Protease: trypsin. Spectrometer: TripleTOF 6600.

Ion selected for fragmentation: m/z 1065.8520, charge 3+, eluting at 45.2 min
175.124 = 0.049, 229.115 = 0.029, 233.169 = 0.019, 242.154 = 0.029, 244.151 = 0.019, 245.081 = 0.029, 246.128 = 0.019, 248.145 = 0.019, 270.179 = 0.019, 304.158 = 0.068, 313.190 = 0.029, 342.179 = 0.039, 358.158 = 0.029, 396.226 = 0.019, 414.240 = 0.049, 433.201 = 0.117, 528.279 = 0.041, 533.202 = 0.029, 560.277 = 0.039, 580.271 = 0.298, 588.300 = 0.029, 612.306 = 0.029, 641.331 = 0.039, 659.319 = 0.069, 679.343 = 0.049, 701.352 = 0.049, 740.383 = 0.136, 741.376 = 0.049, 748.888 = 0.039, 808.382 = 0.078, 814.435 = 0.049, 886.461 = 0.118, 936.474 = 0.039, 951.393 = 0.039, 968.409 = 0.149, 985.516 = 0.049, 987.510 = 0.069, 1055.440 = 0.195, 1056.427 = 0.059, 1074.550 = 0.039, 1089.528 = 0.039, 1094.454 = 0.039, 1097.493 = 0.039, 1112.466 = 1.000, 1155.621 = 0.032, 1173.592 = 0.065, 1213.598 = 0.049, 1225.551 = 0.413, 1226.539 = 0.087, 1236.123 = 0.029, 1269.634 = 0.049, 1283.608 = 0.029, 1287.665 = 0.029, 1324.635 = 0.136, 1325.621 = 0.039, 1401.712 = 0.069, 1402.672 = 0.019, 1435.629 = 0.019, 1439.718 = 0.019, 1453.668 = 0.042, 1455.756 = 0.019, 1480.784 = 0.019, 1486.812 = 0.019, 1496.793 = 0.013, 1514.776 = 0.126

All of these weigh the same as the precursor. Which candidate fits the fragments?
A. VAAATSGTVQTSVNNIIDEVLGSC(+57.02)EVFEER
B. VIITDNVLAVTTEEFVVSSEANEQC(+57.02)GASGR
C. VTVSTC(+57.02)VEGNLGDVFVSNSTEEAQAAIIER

Answer A: VAAATSGTVQTSVNNIIDEVLGSC(+57.02)EVFEER. Matched b and y fragment ions: 21 for A, 0 for B and 1 for C.

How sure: 0.99
Fragment annotation:
b3 242.154
internal VLG 270.179
y2 304.158
b4 313.190
internal NNI 342.179
internal IDE 358.158
b5-H2O 396.226
b5 414.240
y3 433.201
y4 580.271
b8-H2O 641.331
y5 679.343
b9-H2O 740.383
y6 808.382
b10 886.461
y7-NH3 951.393
y7 968.409
b11 987.510
y8 1055.440
b12 1074.550
y9-H2O 1094.454
y9 1112.466
b13-H2O 1155.621
b13 1173.592
y10 1225.551
b14-H2O 1269.634
b14 1287.665
y11 1324.635
b15 1401.712
y12-H2O 1435.629
y12 1453.668
b16-H2O 1496.793
b16 1514.776